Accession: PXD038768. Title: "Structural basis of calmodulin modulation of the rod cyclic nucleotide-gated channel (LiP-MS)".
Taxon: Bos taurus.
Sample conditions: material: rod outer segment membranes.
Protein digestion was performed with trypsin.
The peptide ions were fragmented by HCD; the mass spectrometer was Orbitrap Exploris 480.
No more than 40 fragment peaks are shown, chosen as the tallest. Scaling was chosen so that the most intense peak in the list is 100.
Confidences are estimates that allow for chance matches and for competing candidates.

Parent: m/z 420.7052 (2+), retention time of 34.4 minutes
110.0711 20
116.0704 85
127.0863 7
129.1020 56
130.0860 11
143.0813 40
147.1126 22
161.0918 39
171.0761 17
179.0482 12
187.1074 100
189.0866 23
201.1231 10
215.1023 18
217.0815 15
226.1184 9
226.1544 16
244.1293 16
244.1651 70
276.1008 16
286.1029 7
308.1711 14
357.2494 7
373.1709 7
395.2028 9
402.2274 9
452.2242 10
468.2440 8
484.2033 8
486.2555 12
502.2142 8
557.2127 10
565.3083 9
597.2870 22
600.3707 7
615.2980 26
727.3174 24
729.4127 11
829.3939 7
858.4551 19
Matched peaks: 179.0482 is y1+ +C(cam) | 276.1008 is y2+ +P | 557.2127 is y5+ +HSG | 727.3174 is y7+ +GL | 565.3083 is b6+ | 110.0711 is immonium H
Call: IGLHSGPC(cam) 70%; alternatively other 30%
Precursor neutral mass: 839.396 Da